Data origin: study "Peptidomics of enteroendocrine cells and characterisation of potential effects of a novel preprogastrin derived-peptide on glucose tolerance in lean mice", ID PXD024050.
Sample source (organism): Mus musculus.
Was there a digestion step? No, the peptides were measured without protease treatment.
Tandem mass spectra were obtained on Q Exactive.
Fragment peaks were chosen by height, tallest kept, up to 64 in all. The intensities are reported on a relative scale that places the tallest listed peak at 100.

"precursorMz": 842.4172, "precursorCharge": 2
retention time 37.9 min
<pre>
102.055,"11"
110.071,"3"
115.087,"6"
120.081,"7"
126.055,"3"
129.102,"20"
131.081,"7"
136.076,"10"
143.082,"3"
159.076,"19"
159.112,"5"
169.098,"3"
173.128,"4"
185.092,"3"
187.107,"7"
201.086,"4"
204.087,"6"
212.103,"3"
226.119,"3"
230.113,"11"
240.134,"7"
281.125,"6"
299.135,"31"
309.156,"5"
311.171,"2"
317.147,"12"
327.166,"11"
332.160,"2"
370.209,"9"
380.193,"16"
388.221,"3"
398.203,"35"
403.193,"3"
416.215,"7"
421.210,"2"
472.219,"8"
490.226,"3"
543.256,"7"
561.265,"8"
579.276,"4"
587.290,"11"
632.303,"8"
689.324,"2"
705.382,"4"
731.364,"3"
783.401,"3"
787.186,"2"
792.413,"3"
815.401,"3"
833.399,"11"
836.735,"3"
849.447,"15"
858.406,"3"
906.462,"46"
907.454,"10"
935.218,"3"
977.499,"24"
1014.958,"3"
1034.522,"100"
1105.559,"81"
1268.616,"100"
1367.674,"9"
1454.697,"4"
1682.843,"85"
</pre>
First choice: SAASVYAGAGGSGSRISVS
Confidence: 99%
Other possibilities: none
Modifications: none | Formula: C69H114N22O27 | Theoretical neutral mass: 1682.8224 Da | Error: -1.5 ppm | Explained intensity: 68% | Bond coverage: 11 of 18 | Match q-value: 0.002 | Source protein: Keratin, type I cytoskeletal 18 (Krt18, P05784) | Protein positions: 32-50 | Order not shown by the fragments: S1-A2, G13-S19
Ions assigned:
m/z 705.382: y7
m/z 792.413: y8
m/z 849.447: y9
m/z 906.462: y10
m/z 977.499: y11
m/z 1034.522: y12
m/z 1105.559: y13
m/z 1268.616: y14
m/z 1367.674: y15
m/z 1454.697: y16
m/z 159.076: b2
m/z 230.113: b3
m/z 317.147: b4
m/z 416.215: b5
m/z 579.276: b6
m/z 187.107: y2-18
m/z 212.103: b3-18
m/z 299.135: b4-18
m/z 398.203: b5-18
m/z 561.265: b6-18
m/z 632.303: b7-18
m/z 689.324: b8-18
m/z 731.364: b17-18^2
m/z 131.081: a2
m/z 388.221: a5
m/z 833.399: precursor-18^2
m/z 115.087: internal-AA-28
m/z 143.082: internal-AA
m/z 421.210: internal-ASVY
m/z 136.076: imm(Y)